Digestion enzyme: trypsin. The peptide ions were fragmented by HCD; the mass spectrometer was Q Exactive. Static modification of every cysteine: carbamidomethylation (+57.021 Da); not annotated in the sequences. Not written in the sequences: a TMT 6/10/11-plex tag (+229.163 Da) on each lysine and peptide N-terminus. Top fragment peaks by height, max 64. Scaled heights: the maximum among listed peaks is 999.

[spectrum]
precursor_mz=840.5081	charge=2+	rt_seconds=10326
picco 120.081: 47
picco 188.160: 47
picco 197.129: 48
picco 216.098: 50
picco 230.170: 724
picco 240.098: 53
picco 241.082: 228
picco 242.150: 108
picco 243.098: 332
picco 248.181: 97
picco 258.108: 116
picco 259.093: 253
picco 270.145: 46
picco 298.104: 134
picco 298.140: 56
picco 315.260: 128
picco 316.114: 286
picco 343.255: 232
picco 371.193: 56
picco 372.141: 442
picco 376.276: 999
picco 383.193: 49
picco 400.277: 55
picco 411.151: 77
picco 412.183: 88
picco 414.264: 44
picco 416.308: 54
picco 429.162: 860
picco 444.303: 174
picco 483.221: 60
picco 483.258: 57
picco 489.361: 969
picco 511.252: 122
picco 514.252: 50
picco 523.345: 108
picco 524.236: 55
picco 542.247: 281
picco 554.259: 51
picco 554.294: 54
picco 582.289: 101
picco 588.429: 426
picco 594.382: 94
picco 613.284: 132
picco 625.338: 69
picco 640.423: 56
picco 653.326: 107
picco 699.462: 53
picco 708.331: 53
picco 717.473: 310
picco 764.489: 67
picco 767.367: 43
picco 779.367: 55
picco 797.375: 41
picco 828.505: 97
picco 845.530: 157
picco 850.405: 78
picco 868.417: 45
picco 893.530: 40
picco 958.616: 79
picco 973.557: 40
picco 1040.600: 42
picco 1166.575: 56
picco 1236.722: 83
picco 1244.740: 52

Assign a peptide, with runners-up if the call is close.
LTPVFEGLAFK - 99%

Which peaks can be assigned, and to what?
120.081 is immonium F; 230.170 is whole tag; 242.150 is GLA internal; 315.260 is a1; 343.255 is b1; 371.193 is EGLA internal; 376.276 is y1; 416.308 is a2; 444.303 is b2; 523.345 is y2; 594.382 is y3; 640.423 is b4; 764.489 is y5; 893.530 is y6; 973.557 is b7; 1040.600 is y7; 1236.722 is y9

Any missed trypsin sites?
None were missed.

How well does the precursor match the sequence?
Theoretical m/z = 840.5105, thus error = -2.8 ppm.

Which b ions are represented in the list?
b1, b2, b4 and b7.

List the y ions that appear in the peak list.
y1, y2, y3, y5, y6, y7 and y9.